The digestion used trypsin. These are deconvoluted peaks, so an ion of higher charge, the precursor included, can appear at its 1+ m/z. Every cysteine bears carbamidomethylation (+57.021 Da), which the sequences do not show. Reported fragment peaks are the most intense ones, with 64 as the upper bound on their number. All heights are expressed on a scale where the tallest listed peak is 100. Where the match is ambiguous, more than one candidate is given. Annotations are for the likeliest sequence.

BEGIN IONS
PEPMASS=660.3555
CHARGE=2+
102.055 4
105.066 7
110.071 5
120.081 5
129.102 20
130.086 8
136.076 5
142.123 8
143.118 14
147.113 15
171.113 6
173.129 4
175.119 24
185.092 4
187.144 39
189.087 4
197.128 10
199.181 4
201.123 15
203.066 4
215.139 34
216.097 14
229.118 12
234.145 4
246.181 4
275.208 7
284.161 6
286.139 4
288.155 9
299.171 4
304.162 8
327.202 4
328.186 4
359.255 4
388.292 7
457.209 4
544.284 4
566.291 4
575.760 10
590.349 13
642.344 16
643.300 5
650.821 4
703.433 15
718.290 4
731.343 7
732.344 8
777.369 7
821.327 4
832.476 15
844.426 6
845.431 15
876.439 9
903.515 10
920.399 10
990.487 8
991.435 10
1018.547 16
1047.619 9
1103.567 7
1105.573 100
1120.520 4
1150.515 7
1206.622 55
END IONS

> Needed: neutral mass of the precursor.
Mass (neutral) 1318.696 Da, computed as (m/z − 1.00728) × 2.

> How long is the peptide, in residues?
Residue count: 12.

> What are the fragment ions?
m/z 147.113: y1
m/z 275.208: y2
m/z 388.292: y3
m/z 590.349: y5
m/z 703.433: y6
m/z 832.476: y7
m/z 903.515: y8
m/z 1018.547: y9
m/z 1105.573: y10
m/z 1206.622: y11
m/z 215.139: b2
m/z 129.102: y1-H2O
m/z 130.086: y1-NH3
m/z 544.284: y10-H2O++
m/z 197.128: b2-H2O
m/z 284.161: b3-H2O
m/z 187.144: a2
m/z 173.129: int(IS-CO)
m/z 189.087: int(TS)
m/z 201.123: int(IS)
m/z 203.066: int(SD)
m/z 229.118: int(DI)
m/z 102.055: Imm-E

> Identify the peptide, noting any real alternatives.
ITSDAEISDIKK
Certainty: 99%

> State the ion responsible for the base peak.
The signal at m/z 1105.573 is annotated y10: the last 10 residues (SDAEISDIKK), charge 1+.

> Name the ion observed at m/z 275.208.
m/z 275.208 is identified as y2, representing the last 2 residues (KK), charge 1+.

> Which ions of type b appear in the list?
b2.